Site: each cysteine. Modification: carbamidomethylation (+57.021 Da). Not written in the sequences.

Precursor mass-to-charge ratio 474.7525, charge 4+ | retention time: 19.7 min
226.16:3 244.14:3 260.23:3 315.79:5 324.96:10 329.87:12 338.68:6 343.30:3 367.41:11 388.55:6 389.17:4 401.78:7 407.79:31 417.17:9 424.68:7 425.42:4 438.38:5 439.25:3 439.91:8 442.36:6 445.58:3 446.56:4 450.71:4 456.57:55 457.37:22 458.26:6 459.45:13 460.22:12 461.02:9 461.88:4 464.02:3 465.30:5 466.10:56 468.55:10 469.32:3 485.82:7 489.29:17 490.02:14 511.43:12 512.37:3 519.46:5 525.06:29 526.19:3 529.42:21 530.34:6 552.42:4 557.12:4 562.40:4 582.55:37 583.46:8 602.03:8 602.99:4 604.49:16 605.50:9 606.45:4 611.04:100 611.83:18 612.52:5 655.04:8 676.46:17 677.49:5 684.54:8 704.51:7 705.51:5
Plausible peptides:
1) KVLTSFGDAVKNM(+15.99)DNLK | 99%
Mods: oxidation on M13 | Formula: C82H138N22O27S | Calculated monoisotopic mass: 1894.9822 Da | Explained intensity: 48% | Bonds covered: 7 of 16 | Precursor neutral mass: 1894.981 Da
Peak assignments:
  611.04 y11++
  456.57 y12+++
  582.55 y10++
  407.79 y11+++
  525.06 y9++
  529.42 b5
  489.29 y4
  676.46 b6
  511.43 b5-H2O
  367.41 b7++
  602.03 y11-H2O++
  530.34 b5 13C
  442.36 b4
  677.49 b6 13C
  260.23 y2

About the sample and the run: The sample was sourced from Equus caballus. The protease used was trypsin. The data come from Orbitrap Fusion. Fragment m/z values are accurate only to about 0.5.